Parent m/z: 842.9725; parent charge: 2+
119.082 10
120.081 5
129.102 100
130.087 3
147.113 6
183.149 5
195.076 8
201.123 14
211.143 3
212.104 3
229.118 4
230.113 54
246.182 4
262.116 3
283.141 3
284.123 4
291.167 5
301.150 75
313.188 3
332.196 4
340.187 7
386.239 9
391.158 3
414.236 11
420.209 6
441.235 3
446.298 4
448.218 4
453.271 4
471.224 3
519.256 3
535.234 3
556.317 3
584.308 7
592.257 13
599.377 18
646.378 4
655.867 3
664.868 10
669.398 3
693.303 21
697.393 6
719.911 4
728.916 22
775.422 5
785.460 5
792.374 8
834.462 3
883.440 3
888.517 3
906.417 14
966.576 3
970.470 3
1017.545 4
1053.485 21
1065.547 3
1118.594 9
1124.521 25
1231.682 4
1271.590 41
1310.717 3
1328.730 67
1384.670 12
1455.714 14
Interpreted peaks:
- 147.11: y1 +K
- 246.18: y2 +V
- 446.30: y4 +SL
- 646.38: y6 +AE
- 775.42: y7 +E
- 1017.55: y9 +EI
- 1118.59: y10 +T
- 1231.68: y11 +L
- 1328.73: y12 +P
- 664.87: y12++
- 728.92: y13++ +K
- 785.46: y14++ +I
- 229.12: b2 +DI
- 129.10: y1-H2O
- 130.09: y1-NH3
- 1310.72: y12-H2O
- 655.87: y12-H2O++
- 719.91: y13-H2O++
- 340.19: b3-NH3
- 201.12: a2
- 834.46: prec-NH3++
- 441.24: PLTE internal
Putative IDs:
- DIKPLTEIEAESLVK (99%)
Mods: none; Formula: C75H129N17O26; Theoretical neutral mass: 1683.9295 Da; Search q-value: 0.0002; Precursor neutral mass: 1683.930 Da

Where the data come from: Sample origin: Psylliodes chrysocephalus. Sample details: material: whole body, adult females (pool of 4). Proteins were proteolysed with trypsin. Spectra from Q Exactive, fragmentation method HCD.